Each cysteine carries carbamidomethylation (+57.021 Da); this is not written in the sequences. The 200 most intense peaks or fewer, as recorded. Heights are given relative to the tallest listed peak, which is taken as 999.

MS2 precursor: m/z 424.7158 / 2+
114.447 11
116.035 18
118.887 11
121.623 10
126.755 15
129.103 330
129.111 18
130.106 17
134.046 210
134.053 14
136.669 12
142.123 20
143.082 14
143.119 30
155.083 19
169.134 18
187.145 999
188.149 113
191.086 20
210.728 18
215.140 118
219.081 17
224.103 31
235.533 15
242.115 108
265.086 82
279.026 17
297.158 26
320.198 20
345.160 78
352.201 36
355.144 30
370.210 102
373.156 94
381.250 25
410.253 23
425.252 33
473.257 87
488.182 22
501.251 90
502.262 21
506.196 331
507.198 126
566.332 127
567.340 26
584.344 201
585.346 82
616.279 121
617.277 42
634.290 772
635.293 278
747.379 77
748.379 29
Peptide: TLKPGSMD
Chance of being right: 0.99
PTMs: none
Chemical formula: C35H61N9O13S
Mass error: +7.2 ppm
Organism: Homo sapiens
Measured neutral mass: 847.417 Da
Residues the ladder does not order: P4-S6
Fragment ions: y1 (134.05) | y2 (265.09) | y5 (506.20) | y6 (634.29) | y7 (747.38) | b2 (215.14) | b6 (584.34) | y1-18 (116.04) | y5-18 (488.18) | y6-18 (616.28) | b6-18 (566.33) | a2 (187.15) | int. PG (155.08) | int. SM-28 (191.09) | int. SM (219.08) | int. PGS-18 (224.10) | int. PGS (242.12) | int. KPGS (370.21) | int. PGSM (373.16) | a2 iso1 (188.15) | y5 iso1 (507.20) | b6-18 iso1 (567.34) | b6 iso1 (585.35) | y6-18 iso1 (617.28) | y6 iso1 (635.29) | y7 iso1 (748.38)

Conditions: Organism of origin: Homo sapiens. Which fragmentation method? HCD.